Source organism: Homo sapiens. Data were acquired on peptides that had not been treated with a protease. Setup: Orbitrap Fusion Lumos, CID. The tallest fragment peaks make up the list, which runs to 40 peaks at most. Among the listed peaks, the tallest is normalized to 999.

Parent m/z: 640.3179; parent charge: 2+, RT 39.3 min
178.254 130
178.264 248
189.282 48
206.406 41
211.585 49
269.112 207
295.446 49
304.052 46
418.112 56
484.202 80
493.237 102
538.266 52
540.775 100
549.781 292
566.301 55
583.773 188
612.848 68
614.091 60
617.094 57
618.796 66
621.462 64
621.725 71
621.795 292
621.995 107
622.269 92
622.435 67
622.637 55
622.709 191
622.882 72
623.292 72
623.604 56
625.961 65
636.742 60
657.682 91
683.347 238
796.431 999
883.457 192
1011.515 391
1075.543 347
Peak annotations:
m/z 269.112: y2
m/z 484.202: y4
m/z 540.775: b10-H2O 2+
m/z 549.781: b10 2+
m/z 583.773: y10 2+
m/z 683.347: b6
m/z 796.431: b7
m/z 883.457: b8
m/z 1011.515: b9
Proposed sequence: IPRNSDISQSY (confidence 99%)
Modifications: none; Formula: C54H86N16O20; Calculated monoisotopic mass: 1278.6204 Da; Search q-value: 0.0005; Organism: Homo sapiens; Observed mass: 1278.621 Da